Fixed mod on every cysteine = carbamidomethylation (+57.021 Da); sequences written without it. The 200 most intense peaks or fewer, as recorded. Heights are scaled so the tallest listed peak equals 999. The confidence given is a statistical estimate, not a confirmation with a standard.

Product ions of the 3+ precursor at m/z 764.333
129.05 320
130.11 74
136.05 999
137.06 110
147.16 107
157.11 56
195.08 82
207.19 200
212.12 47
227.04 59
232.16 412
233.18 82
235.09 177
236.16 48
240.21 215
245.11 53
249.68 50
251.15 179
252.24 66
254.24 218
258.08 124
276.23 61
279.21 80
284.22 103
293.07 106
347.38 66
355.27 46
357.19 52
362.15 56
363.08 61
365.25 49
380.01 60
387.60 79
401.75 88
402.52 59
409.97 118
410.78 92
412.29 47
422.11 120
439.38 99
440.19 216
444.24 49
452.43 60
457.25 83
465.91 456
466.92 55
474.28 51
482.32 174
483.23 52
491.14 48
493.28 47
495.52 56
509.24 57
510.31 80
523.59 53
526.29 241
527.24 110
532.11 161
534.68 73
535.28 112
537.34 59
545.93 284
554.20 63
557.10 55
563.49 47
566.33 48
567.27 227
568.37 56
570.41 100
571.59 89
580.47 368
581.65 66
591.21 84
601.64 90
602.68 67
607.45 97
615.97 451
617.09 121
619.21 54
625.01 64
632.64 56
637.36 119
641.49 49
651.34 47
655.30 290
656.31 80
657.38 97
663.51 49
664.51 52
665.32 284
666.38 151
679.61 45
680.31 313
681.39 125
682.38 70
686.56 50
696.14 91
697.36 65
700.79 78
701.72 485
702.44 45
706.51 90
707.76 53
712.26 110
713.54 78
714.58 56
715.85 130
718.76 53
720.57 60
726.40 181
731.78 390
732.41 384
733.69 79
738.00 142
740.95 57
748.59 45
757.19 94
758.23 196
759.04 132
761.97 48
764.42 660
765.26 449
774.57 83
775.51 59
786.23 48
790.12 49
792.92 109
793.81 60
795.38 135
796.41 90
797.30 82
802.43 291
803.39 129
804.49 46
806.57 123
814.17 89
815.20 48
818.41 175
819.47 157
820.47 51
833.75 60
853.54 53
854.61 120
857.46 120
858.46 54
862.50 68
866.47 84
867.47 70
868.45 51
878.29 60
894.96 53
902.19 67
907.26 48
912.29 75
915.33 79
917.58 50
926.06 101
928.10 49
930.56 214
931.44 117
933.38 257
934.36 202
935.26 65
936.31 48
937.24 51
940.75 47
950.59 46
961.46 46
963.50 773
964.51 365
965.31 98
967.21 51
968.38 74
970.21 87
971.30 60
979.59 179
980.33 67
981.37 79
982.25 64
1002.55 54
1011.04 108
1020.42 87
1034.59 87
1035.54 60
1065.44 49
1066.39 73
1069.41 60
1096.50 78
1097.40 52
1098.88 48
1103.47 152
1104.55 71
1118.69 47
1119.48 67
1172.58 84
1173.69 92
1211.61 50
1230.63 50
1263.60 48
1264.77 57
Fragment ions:
mz,ion
129.05,a1
136.05,imm(Y)
232.16,y2
254.24,b2
401.75,b6^2+
440.19,b3
465.91,b7^2+
482.32,y9^2+
537.34,b4
545.93,b8^2+
567.27,y5
568.37,y5 isotope
580.47,b9-H3PO4^2+
601.64,y11^2+
615.97,b10-H3PO4^2+
665.32,b5
666.38,b5 isotope
680.31,y6
731.78,prec-H3PO4^3+
795.38,y7
796.41,y7 isotope
802.43,b6
803.39,b6 isotope
806.57,b13^2+
814.17,y14^2+ or b14-H3PO4^2+
866.47,y8
930.56,b7
931.44,b7 isotope
963.50,y9
964.51,y9 isotope
1034.59,y10
1035.54,y10 isotope
1263.60,y12-H3PO4
Rank 1: RPWPQHQCS[Phospho]APADLGYDGR
Probability: 99%
Runners-up: -
Mods: phosphorylation on S9
Chemical formula: C95H140N31O32PS
Matched intensity: 35%
Bond coverage: 14 of 18

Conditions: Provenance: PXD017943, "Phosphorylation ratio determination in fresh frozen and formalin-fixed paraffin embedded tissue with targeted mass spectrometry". The sample was taken from Homo sapiens. Experimental condition: material: fresh frozen brain tissue; clinical group: normal brain. Measured on Orbitrap Fusion Lumos. Low-resolution MS/MS; allow 0.5 m/z on fragment masses.